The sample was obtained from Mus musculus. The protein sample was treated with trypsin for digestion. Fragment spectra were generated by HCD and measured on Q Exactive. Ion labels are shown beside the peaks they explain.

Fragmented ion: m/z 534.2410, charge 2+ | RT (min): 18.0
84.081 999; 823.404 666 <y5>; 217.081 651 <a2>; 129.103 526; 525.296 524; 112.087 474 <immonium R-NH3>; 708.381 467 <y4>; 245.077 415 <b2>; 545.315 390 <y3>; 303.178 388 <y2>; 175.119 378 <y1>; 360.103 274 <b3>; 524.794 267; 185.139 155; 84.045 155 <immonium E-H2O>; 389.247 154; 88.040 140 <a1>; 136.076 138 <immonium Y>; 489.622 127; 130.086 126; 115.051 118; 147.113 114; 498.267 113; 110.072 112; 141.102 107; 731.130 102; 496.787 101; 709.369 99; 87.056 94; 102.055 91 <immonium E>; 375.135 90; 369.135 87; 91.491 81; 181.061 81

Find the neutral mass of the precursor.
With 1.00728 as the proton mass, (m/z − 1.00728) × 2 = 1066.467 Da.

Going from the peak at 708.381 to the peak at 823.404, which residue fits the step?
The residue mass of aspartate (D) is 115.027, which matches the gap of 115.023.

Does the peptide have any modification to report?
Yes. On the peptide: a diglycine remnant of ubiquitin on K5.

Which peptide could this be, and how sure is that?
* DEDYK[GG]QR (secure, 99%)